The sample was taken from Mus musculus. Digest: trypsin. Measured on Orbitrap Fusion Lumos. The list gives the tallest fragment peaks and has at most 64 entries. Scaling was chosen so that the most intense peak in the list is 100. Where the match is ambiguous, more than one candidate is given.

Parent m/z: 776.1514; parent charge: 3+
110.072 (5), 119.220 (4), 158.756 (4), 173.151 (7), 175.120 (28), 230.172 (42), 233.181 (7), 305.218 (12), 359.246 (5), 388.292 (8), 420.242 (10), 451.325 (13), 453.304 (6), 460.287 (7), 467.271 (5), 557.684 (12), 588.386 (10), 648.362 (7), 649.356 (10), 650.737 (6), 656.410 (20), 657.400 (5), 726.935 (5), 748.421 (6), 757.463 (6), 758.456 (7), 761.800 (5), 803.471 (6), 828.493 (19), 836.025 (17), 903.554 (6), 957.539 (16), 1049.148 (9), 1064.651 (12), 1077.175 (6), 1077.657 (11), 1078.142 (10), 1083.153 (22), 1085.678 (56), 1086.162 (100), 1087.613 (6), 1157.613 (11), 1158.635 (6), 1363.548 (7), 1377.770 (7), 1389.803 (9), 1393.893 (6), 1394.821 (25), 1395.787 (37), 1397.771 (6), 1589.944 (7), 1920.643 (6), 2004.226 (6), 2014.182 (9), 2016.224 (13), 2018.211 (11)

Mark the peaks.
mz,ion
175.120,y1 +R
359.246,y3 +AL
460.287,y4 +T
656.410,y6 +PV
757.463,y7 +T
828.493,y8 +A
957.539,y9 +E
1157.613,y11 +AE
1589.944,y12 +K(tmtpro)
836.025,b7++

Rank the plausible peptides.
(tmtpro)-K(tmtpro)K(tmtpro)AEEATPVTALR, high

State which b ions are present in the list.
b7.

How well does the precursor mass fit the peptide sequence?
m/z (calc) = 776.1473; error = +5.2 ppm.